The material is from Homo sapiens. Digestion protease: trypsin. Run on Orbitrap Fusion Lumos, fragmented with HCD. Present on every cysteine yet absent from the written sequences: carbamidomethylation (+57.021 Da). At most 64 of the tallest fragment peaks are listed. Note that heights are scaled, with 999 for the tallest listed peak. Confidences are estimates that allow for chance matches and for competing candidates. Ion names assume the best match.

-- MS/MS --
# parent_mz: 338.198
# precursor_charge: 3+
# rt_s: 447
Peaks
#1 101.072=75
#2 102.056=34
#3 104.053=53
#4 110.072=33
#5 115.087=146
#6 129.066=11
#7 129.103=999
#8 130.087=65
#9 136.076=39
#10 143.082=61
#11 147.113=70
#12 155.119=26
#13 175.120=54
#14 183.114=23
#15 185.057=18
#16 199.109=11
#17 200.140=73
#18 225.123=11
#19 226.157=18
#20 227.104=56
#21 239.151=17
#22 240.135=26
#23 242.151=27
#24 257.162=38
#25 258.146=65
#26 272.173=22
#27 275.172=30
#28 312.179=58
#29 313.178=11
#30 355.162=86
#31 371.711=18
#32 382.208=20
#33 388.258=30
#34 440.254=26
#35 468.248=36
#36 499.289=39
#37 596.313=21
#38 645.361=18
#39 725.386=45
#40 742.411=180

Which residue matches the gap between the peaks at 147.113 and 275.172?
The spacing of 128.059 matches glutamine (Q), whose residue mass is 128.059.

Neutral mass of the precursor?
The expression (m/z − 1.00728) × 3 evaluates to 1011.572 Da.

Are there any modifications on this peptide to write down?
No reportable modification.

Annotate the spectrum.
147.113 is y_1; 275.172 is y_2; 388.258 is y_3; 645.361 is y_5; 742.411 is y_6; 371.711 is y_6 2+; 143.082 is b_2; 129.103 is y_1-H2O; 130.087 is y_1-NH3; 257.162 is y_2-H2O; 258.146 is y_2-NH3; 499.289 is y_4-NH3; 725.386 is y_6-NH3; 240.135 is b_5-H2O 2+; 115.087 is a_2; 355.162 is int. PEQ; 468.248 is int. PEQI; 101.072 is Imm-Q; 102.056 is Imm-E

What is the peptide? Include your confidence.
AAKPEQIQK 0.99

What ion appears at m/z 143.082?
The signal at m/z 143.082 is annotated b_2: the first 2 residues (AA), charge 1+.

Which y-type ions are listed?
y1, y2, y3, y5 and y6.